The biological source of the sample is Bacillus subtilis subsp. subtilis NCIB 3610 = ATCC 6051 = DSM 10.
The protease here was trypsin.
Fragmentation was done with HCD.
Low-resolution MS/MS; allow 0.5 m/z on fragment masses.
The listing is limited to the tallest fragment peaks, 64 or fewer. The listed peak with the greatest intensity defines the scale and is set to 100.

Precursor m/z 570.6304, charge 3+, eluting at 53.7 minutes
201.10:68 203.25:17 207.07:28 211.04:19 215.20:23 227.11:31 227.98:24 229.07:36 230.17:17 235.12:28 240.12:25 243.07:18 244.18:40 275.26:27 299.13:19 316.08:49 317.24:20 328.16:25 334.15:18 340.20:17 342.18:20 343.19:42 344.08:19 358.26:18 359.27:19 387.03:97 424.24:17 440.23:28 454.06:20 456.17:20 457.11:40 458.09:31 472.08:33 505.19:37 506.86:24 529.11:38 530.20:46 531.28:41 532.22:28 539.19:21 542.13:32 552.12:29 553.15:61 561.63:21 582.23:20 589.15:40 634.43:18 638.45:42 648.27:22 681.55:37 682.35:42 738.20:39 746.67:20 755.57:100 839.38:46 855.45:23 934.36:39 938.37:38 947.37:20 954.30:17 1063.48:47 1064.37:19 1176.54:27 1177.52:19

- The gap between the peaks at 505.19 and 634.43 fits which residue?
  The match is glutamate (E): gap 129.24, residue mass 129.04.

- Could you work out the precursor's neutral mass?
  Neutral mass = 3 × (m/z − 1.00728) = 1708.869 Da.

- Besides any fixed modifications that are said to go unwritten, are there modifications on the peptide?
  Nope.

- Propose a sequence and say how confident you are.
  1) SLFSVIENWETEKK (prob. 99%)

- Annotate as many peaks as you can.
  275.26  y(2) +KK
505.19  y(4) +TE
634.43  y(5) +E
934.36  y(7) +NW
1063.48  y(8) +E
1176.54  y(9) +I
589.15  y(9)++
638.45  y(10)++ +V
681.55  y(11)++ +S
755.57  y(12)++ +F
201.10  b(2) +SL
539.19  b(9)++
1064.37  y(8) iso1
1177.52  y(9) iso1

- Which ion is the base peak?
  The ion observed at m/z 755.57 is y(12)++. It represents the last 12 residues (FSVIENWETEKK), charge 2+.

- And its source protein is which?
  Protein EcsC (ecsC, P55341), residues 161 to 174.

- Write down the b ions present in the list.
  b2 and b9.